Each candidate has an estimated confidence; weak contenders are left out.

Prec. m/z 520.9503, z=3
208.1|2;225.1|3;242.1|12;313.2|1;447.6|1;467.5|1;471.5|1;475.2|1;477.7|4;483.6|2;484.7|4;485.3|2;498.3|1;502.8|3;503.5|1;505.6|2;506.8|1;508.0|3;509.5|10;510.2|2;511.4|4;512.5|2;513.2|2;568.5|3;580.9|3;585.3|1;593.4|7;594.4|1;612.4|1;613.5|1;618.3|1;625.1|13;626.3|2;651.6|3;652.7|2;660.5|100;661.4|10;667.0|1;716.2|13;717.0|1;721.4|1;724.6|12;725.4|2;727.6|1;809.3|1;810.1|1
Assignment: LQALREEQPSVYK
Match probability: 99%
Mods: none | Chemical formula: C69H113N19O22 | Calculated mass: 1559.8308 Da | Share of listed intensity explained: 61% | From protein: Uncharacterized protein (Tb07.28B13.610, Q57WG1) | Protein positions: 360-372 | Neutral mass: 1559.829 Da | Order not shown by the fragments: L4-Q8, P9-K13
What each peak is: 225.1 (b2-NH3), 242.1 (b2), 484.7 (b8++), 593.4 (y5), 594.4 (y5 isotope), 625.1 (y10++), 660.5 (y11++), 724.6 (y12++)

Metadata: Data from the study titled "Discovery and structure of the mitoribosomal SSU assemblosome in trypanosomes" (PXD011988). Species of origin: Trypanosoma brucei brucei TREU927. The sample: strain: TREU927; material: affinity-purified mitoribosomal small subunit assembly intermediate. The digesting enzyme was trypsin. Spectra from LTQ Orbitrap Elite. The fragment scans are low resolution (about ±0.5 m/z).